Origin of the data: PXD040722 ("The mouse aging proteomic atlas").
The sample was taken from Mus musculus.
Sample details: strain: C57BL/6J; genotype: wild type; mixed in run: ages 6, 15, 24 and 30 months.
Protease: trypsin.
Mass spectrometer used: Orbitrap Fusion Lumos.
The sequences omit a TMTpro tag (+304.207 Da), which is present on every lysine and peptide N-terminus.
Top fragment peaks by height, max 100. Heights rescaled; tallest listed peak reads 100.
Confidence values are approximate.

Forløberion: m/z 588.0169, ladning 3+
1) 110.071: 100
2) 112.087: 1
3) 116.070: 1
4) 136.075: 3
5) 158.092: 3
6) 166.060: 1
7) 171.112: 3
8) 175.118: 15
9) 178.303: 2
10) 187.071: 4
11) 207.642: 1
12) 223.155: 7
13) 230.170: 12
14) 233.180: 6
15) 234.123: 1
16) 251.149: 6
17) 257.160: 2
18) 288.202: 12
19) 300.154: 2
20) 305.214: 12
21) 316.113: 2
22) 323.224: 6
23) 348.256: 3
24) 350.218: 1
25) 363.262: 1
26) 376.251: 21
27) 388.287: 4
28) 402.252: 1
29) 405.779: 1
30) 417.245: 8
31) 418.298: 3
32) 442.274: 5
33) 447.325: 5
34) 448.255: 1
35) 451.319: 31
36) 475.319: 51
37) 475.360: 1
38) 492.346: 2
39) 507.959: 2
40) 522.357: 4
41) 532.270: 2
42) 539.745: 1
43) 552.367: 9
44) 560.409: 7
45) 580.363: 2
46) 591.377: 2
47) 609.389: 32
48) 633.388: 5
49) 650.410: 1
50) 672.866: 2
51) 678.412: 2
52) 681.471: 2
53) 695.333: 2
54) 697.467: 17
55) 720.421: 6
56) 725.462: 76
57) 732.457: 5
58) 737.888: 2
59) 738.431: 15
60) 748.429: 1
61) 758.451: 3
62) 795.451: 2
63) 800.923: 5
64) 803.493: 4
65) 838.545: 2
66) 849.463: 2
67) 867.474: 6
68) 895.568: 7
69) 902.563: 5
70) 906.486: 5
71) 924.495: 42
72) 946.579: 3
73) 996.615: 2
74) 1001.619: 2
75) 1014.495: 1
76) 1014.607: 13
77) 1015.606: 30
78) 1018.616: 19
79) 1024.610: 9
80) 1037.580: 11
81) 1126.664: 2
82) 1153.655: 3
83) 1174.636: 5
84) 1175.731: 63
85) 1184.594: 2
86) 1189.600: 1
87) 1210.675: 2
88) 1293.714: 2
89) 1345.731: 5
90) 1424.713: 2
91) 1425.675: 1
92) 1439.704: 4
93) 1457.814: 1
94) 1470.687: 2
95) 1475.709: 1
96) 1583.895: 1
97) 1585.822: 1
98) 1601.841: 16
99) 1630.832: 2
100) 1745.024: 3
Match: AVLHIGEEGTK [99%]
Calculated mass: 1761.0282 Da | Bonds covered: 10 of 10 | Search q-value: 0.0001 | Species: Mus musculus
Matched peaks: 451.32 y1, 552.37 y2, 609.39 y3, 738.43 y4, 867.47 y5, 924.50 y6, 1037.58 y7, 1174.64 y8, 376.25 b1, 475.32 b2, 725.46 b4, 838.55 b5, 895.57 b6, 1024.61 b7, 1153.66 b8, 1210.68 b9, 591.38 y3-H2O, 720.42 y4-H2O, 849.46 y5-H2O, 906.49 y6-H2O, 1293.71 b10-H2O, 348.26 a1, 447.33 a2, 560.41 a3, 697.47 a4, 996.62 a7, 171.11 IG internal, 187.07 GE internal, 223.16 LH-CO internal, 251.15 LH internal, 300.15 IGE internal, 316.11 GEE internal, 350.22 VLH internal, 110.07 Imm-H, 305.21 tag ion